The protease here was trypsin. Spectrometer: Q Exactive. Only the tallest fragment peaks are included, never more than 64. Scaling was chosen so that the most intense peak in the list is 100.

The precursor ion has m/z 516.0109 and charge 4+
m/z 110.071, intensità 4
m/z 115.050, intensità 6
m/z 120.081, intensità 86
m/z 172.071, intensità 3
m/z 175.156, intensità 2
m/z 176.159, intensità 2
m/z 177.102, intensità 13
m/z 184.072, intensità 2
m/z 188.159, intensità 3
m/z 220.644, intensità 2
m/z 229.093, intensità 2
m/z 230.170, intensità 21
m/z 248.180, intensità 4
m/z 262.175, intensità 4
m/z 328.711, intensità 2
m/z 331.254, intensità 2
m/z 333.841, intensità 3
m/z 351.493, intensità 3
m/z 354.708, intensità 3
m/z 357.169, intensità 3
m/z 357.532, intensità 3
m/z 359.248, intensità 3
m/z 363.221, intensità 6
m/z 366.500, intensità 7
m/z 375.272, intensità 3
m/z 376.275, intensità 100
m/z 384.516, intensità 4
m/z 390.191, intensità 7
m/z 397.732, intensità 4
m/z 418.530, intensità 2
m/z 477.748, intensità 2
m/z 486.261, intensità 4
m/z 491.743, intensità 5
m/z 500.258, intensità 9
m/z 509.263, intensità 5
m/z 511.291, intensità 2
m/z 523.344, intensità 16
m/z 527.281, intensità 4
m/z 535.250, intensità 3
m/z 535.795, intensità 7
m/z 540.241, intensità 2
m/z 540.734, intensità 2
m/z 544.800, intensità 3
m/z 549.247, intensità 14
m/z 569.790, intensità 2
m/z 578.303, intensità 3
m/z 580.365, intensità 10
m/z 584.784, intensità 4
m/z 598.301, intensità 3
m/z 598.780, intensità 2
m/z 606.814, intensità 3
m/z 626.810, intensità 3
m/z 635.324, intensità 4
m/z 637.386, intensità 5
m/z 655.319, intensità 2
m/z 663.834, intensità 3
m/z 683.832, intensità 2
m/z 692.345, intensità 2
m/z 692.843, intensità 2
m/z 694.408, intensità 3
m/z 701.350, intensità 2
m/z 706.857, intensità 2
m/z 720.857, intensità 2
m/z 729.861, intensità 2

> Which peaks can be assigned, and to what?
376.275,y1 +K(+229.16)
523.344,y2 +F
262.175,y2++
580.365,y3 +G
637.386,y4 +G
694.408,y5 +G
328.711,b3++ +(+229.16)-RRN
549.247,b6++ +S(+79.97)C(+57.02)N
366.500,b6+++
598.780,b7++ +V
418.530,b8+++ +G
359.248,y1-NH3
363.221,b4-H3PO4++
500.258,b6-H3PO4++
540.241,b6-H2O++
540.734,b6-NH3++
578.303,b8-H3PO4++
606.814,b9-H3PO4++
635.324,b10-H3PO4++
663.834,b11-H3PO4++
692.345,b12-H3PO4++
720.857,b13-H3PO4++
115.050,internal-GG
172.071,internal-GGG
229.093,internal-GGGG
120.081,imm. F
230.170,whole tag
692.843,b12-H3PO4++ 13C

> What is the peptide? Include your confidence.
(+229.16)-RRNS(+79.97)C(+57.02)NVGGGGGGFK(+229.16), 99%

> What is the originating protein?
7SK snRNA methylphosphate capping enzyme (MEPCE, Q7L2J0), residues 149 to 163.

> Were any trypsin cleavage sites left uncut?
Yes; the enzyme missed 2, after R1 and R2.